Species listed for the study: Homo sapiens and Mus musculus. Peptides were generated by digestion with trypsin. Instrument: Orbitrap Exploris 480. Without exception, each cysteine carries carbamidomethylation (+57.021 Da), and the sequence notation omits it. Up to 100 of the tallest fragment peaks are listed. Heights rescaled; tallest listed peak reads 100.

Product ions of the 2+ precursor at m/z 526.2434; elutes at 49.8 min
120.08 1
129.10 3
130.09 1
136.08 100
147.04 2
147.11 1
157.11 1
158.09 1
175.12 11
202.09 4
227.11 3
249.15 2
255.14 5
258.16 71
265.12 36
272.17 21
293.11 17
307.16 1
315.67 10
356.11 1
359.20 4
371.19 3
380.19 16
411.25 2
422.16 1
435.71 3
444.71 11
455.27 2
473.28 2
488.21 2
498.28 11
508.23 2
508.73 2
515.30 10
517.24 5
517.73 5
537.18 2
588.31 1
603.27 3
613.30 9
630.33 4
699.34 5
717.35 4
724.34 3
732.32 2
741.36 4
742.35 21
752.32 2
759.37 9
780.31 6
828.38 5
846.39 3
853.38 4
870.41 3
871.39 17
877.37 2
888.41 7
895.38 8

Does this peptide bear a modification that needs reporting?
No, none to report.

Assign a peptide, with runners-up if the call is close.
YEEDSRPR, 0.99

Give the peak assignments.
175.12: y1+; 272.17: y2+; 515.30: y4+; 258.16: y4++; 630.33: y5+; 315.67: y5++; 759.37: y6+; 380.19: y6++; 888.41: y7+; 444.71: y7++; 293.11: b2+; 422.16: b3+; 537.18: b4+; 780.31: b6+; 877.37: b7+; 157.11: y1-H2O+; 158.09: y1-NH3+; 255.14: y2-NH3+; 411.25: y3-NH3+; 498.28: y4-NH3+; 249.15: y4-H2O++; 613.30: y5-NH3+; 307.16: y5-NH3++; 741.36: y6-H2O+; 742.35: y6-NH3+; 371.19: y6-H2O++; 870.41: y7-H2O+; 871.39: y7-NH3+; 435.71: y7-H2O++; 265.12: a2+; 752.32: a6+; 517.24: precursor-H2O++; 517.73: precursor-NH3++; 488.21: internal EDSR; 136.08: Imm-Y